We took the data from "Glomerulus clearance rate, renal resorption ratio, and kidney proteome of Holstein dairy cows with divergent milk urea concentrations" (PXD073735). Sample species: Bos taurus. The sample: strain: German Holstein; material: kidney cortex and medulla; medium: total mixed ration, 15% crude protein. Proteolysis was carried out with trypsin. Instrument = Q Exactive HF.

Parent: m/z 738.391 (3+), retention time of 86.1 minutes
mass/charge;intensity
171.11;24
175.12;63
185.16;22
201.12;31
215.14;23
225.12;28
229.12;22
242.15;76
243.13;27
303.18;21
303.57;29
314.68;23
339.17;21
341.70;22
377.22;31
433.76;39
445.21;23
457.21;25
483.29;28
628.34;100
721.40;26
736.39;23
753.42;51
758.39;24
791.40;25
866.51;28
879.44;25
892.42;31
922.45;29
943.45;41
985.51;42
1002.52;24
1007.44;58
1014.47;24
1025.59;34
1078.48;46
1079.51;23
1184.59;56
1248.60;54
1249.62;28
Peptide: QAGVLAAAALVGLADAEEM(ox)LQR
Match confidence: 90%
Also possible: none
PTMs: oxidation on M19
Formula: C94H161N27O32S
Monoisotopic mass: 2212.1522 Da
Bonds covered: 8 of 21
Organism: Bos taurus
Residues the ladder does not order: Q1-A9, G12-L13, A16-L20
Matched peaks: y1 175.12, GLA internal 242.15, y2 303.18, b4-NH3 339.17, y5-CH4SO 628.34, b9-NH3 736.39, b9 753.42, b10 866.51, y7 892.42, y8-CH4SO 943.45, y8 1007.44, y9 1078.48, y11-CH4SO 1184.59, y11 1248.60